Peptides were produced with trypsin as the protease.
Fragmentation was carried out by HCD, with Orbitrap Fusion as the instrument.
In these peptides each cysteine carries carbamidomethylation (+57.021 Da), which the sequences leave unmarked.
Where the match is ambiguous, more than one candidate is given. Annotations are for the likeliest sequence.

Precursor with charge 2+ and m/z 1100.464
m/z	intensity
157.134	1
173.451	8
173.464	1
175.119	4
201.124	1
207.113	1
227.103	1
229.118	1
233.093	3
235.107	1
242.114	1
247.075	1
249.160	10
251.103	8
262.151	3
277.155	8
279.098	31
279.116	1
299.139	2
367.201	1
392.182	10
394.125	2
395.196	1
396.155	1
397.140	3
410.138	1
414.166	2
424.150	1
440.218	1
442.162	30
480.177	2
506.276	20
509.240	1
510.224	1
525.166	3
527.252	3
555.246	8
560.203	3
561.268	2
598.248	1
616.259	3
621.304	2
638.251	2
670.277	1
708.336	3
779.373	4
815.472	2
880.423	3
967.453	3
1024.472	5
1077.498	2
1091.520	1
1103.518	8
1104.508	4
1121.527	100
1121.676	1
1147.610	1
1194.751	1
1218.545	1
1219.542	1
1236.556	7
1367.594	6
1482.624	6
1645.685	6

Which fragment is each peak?
175.119 is y1 | 262.151 is y2 | 506.276 is y4 | 621.304 is y5 | 708.336 is y6 | 779.373 is y7 | 880.423 is y8 | 967.453 is y9 | 1024.472 is y10 | 1121.527 is y11 | 561.268 is y11++ | 1236.556 is y12 | 1367.594 is y13 | 1482.624 is y14 | 1645.685 is y15 | 279.098 is b2 | 442.162 is b3 | 555.246 is b4 | 1103.518 is y11-H2O | 1104.508 is y11-NH3 | 1218.545 is y12-H2O | 424.150 is b3-H2O | 251.103 is a2 | 414.166 is a3 | 527.252 is a4 | 201.124 is int DL-CO | 229.118 is int DL | 242.114 is int PGS | 247.075 is int DM | 249.160 is int YL-CO | 277.155 is int YL | 392.182 is int DYL | 410.138 is int YDM | 440.218 is int YLY | 525.166 is int YDMD | 1219.542 is y12-H2O M+1

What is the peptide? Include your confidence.
YDYLYDMDPGSTASDLMSR, probability 99%

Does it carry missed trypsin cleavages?
Missed cleavages: none.

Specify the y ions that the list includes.
y1, y2, y4, y5, y6, y7, y8, y9, y10, y11, y12, y13, y14 and y15.

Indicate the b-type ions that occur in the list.
b2, b3 and b4.